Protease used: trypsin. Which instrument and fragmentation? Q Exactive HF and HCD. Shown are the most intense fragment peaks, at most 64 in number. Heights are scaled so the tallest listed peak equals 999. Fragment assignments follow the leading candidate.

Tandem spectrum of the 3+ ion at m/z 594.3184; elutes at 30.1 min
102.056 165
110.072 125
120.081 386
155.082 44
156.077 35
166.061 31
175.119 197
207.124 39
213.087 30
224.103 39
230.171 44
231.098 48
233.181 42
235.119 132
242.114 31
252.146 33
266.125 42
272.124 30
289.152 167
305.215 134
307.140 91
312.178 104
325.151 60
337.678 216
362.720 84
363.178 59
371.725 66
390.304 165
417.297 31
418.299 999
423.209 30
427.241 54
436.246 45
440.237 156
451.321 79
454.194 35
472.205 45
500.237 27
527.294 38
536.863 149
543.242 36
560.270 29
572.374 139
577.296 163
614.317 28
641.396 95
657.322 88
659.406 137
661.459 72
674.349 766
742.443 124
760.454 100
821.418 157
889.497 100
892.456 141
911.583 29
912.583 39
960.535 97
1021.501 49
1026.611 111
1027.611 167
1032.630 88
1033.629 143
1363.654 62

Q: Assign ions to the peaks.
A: 175.119 (y1), 312.178 (y2), 440.237 (y3), 577.296 (y4), 289.152 (y4 2+), 674.349 (y5), 337.678 (y5 2+), 821.418 (y6), 892.456 (y7), 1021.501 (y8), 1363.654 (y12), 418.299 (b1), 572.374 (b3), 659.406 (b4), 760.454 (b5), 889.497 (b6), 960.535 (b7), 423.209 (y3-NH3), 560.270 (y4-NH3), 657.322 (y5-NH3), 641.396 (b4-H2O), 742.443 (b5-H2O), 390.304 (a1), 155.082 (int(PG)), 207.124 (int(PH-CO)), 213.087 (int(TE-H2O)), 224.103 (int(PGS-H2O)), 231.098 (int(TE)), 235.119 (int(PH)), 242.114 (int(PGS)), 266.125 (int(HQ)), 363.178 (int(PHQ)), 472.205 (int(PGSTE)), 500.237 (int(PHQH)), 543.242 (int(PGSTEA)), 102.056 (Imm-E), 110.072 (Imm-H), 120.081 (Imm-F), 305.215 (intact tag)

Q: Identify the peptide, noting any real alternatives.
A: [TMTpro]-IPGSTEAFPHQHR
Estimated confidence: 99%

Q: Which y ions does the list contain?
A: y1, y2, y3, y4, y5, y6, y7, y8 and y12.